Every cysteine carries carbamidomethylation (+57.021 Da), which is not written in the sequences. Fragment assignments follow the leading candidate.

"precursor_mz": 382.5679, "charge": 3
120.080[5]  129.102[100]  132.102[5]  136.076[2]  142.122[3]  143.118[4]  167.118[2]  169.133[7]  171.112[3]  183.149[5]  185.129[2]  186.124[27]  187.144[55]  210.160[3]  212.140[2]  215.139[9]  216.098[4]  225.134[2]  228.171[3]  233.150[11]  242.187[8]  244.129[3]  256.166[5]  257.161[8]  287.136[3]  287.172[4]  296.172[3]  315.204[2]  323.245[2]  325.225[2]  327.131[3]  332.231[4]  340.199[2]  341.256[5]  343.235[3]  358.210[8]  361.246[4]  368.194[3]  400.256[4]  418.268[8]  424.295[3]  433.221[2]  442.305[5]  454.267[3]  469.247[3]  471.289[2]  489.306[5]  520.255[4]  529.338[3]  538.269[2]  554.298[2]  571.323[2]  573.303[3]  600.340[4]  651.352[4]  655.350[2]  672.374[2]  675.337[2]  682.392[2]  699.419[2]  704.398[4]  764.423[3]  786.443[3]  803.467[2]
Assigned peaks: 132.102 = y1 +L; 233.150 = y2 +T; 361.246 = y3 +K; 418.268 = y4 +G; 489.306 = y5 +A; 704.398 = y7 +SQ; 803.467 = y8 +V; 215.139 = b2 +TL; 343.235 = b3 +K; 442.305 = b4 +V; 529.338 = b5 +S; 400.256 = y4-H2O; 600.340 = y6-NH3; 786.443 = y8-NH3; 325.225 = b3-H2O; 424.295 = b4-H2O; 256.166 = b5-H2O 2+; 187.144 = a2; 257.161 = internal AGK; 287.136 = internal SQA; 287.172 = internal GKT; 315.204 = internal KVS; 341.256 = internal LKV; 358.210 = internal AGKT
Plausible peptides:
  TLKVSQAGKTL (99%)
Modifications: none
Formula: C50H92N14O16
Calculated monoisotopic mass: 1144.6816 Da
Precursor error: +0.3 ppm
Explained intensity: 41%
Bonds covered: 9 of 10
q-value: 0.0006
Measured neutral mass: 1144.682 Da
Stretches of unproven order: T1-L2

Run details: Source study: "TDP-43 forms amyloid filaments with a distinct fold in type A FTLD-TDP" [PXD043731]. The sample was prepared from Homo sapiens. Protease: chymotrypsin. Instrument = Orbitrap Eclipse; fragmentation = HCD.